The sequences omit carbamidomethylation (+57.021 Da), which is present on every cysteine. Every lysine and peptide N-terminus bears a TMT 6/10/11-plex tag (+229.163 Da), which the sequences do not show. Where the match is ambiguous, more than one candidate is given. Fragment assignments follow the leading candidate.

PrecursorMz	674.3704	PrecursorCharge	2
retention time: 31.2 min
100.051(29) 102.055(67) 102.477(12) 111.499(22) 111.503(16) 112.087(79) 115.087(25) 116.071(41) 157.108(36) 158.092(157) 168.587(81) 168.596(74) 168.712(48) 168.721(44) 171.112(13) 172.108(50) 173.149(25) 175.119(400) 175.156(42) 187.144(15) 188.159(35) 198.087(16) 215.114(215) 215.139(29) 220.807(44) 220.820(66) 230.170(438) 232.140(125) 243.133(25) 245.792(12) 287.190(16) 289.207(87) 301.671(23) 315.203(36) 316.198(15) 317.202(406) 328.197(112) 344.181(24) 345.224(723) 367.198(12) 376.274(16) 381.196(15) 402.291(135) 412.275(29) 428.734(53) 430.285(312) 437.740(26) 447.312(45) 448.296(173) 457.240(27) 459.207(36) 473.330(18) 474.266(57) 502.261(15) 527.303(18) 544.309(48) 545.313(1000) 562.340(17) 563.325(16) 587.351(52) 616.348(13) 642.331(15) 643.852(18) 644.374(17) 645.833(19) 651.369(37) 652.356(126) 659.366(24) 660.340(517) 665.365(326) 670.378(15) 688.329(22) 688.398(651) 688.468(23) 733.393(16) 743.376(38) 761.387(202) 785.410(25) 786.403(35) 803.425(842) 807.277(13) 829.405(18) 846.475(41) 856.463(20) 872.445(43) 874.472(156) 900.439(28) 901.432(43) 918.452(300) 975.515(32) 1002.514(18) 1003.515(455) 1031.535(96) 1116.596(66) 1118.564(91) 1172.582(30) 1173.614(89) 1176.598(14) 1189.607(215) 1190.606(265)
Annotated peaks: {"y(1) +R": 175.119, "y(2) +G": 232.140, "y(3) +I": 345.224, "y(4) +E": 474.266, "y(5) +I": 587.351, "y(6) +T": 688.398, "y(7) +D": 803.425, "y(8) +N[+0.9840]": 918.452, "y(9) +L": 1031.535, "b(1) +S": 317.202, "b(2) +L": 430.285, "b(3) +N[+0.9840]": 545.313, "b(4) +D": 660.340, "b(5) +T": 761.387, "b(6) +I": 874.472, "b(7) +E": 1003.515, "b(8) +I": 1116.596, "b(9) +G": 1173.614, "y(1)-H2O": 157.108, "y(1)-NH3": 158.092, "y(2)-NH3": 215.114, "y(3)-NH3": 328.197, "y(4)-NH3": 457.240, "y(7)-H2O": 785.410, "y(7)-NH3": 786.403, "y(8)-H2O": 900.439, "y(8)-NH3": 901.432, "b(2)-H2O": 412.275, "b(3)-H2O": 527.303, "b(4)-H2O": 642.331, "b(5)-H2O": 743.376, "b(6)-H2O": 856.463, "a(1)": 289.207, "a(2)": 402.291, "a(5)": 733.393, "a(6)": 846.475, "a(7)": 975.515, "p-H2O++": 665.365, "internal-IG": 171.112, "internal-TI-CO": 187.144, "internal-TI": 215.139, "internal-IE": 243.133, "internal-TIE": 344.181, "internal-DTIE": 459.207, "imm(E)": 102.055, "imm(R-NH3)": 112.087, "intact tag": 230.170}
Leading candidate: SLN[+0.9840]DTIEIGR (confident, 99%)
Modifications: deamidation on N3; Formula: C54[13C]4H99N14[15N]O21; Precursor error: +1.3 ppm; Explained intensity: 79%; Cleavages seen: 9 of 9; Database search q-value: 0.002; Stretches of unproven order: none

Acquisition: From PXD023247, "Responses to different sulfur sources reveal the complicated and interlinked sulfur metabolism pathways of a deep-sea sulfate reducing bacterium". The analysed material came from Oceanidesulfovibrio marinus. The sample: run type: fraction series; strain: CS1; material: cells. Enzyme used for proteolysis: trypsin. MS/MS on Q Exactive Plus, fragmentation by HCD.